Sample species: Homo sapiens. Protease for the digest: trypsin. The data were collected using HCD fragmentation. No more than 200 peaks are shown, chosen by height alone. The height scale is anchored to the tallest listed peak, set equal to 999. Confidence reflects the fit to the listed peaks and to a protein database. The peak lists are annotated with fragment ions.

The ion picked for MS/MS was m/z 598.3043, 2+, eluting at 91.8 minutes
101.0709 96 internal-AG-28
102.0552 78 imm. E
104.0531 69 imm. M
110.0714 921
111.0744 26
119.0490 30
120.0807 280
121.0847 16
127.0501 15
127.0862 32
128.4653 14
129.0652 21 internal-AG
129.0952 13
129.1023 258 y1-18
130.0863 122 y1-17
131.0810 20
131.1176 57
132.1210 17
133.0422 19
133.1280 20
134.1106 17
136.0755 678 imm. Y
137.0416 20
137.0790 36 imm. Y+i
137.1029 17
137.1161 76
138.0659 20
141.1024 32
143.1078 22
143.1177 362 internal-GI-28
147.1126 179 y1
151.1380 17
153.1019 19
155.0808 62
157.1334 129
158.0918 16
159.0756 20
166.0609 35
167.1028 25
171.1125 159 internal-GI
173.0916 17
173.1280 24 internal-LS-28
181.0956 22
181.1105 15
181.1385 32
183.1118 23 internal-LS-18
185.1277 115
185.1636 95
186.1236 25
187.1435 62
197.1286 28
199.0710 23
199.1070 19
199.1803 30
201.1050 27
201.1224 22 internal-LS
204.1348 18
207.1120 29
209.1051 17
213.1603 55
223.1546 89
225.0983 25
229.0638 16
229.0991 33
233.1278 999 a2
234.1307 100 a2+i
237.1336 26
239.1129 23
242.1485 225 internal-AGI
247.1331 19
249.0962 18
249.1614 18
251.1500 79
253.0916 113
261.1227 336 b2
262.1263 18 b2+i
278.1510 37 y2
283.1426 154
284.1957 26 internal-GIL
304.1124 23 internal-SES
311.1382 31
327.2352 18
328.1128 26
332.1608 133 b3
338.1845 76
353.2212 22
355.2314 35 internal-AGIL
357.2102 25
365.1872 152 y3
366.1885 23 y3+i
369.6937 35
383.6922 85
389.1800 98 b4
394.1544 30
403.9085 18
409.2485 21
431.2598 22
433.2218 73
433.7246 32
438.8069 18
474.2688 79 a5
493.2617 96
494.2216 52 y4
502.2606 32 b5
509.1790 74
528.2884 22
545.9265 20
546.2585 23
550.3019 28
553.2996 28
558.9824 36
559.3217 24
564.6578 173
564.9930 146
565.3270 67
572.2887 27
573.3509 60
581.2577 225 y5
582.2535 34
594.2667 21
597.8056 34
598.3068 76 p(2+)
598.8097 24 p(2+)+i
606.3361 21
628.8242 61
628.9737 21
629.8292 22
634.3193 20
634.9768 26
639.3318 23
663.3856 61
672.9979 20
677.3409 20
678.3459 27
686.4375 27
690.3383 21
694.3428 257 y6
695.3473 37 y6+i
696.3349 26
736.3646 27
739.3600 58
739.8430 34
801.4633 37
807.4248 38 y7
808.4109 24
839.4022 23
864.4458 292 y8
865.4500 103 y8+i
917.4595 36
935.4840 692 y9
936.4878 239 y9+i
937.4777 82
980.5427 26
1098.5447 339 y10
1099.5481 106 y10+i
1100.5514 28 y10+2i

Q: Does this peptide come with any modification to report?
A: Modifications to report: none.

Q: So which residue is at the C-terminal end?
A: Lysine (K).

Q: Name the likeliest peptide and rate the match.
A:
#1 PYAGILSESMK - almost certain

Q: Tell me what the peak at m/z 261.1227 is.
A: m/z 261.1227 is identified as b2, representing the first 2 residues (PY), charge 1+.

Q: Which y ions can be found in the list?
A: y1, y2, y3, y4, y5, y6, y7, y8, y9 and y10.

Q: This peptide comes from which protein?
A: Ectopic P granules protein 5 homolog (EPG5, Q9HCE0), residues 935 to 945.

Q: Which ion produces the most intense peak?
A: Peak at m/z 233.1278, assigned a2: the first 2 residues (PY), charge 1+, minus CO.